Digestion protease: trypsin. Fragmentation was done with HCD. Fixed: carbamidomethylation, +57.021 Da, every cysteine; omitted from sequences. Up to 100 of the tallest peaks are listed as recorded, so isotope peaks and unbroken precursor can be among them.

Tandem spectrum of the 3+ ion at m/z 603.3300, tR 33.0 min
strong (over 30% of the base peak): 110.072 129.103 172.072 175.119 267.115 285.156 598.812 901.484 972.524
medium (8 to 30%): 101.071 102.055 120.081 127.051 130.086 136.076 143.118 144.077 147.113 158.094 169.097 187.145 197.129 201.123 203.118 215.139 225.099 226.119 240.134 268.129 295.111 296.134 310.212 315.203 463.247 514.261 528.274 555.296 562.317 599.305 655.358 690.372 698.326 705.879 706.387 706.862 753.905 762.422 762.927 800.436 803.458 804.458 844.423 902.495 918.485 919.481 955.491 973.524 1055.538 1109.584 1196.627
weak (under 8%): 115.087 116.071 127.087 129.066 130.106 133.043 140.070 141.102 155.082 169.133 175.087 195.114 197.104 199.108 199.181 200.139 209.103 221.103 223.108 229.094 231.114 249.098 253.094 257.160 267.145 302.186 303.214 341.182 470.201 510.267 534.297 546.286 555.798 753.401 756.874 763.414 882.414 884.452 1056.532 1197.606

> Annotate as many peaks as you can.
  129.103 y1-H2O
  110.072 H immonium
  172.072 b2
  285.156 b3
  901.484 y8
  972.524 y9
  598.812 y11^2
  144.077 a2
  762.422 y14^2
  225.099 int. SH
  147.113 y1
  705.879 y13^2
  187.145 int. LT-CO
  130.086 y1-NH3
  215.139 int. LT
  1196.627 y11
  315.203 y3
  226.119 int. QP
  555.296 y10^2
  800.436 y7
  1109.584 y10
  973.524 y9 iso1
  762.927 y14^2 iso1
  268.129 b3-NH3
  101.071 Q immonium
  902.495 y8 iso1
  201.123 y2-NH3
  655.358 y12^2
  753.905 y14-NH3^2
  955.491 y9-NH3
  296.134 int. SHA
  169.097 int. PA
  197.129 int. LT-H2O
  884.452 y8-NH3
  209.103 int. HA
  197.104 int. SH-CO
  141.102 int. PA-CO
  200.139 y2-H2O
  546.286 y10-H2O^2
  555.798 y10^2 iso1
  257.160 a3
  130.106 y1-H2O iso1
  267.145 b3-H2O

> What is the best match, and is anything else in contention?
NGILTISHATSNRQPAK (prob. 99%)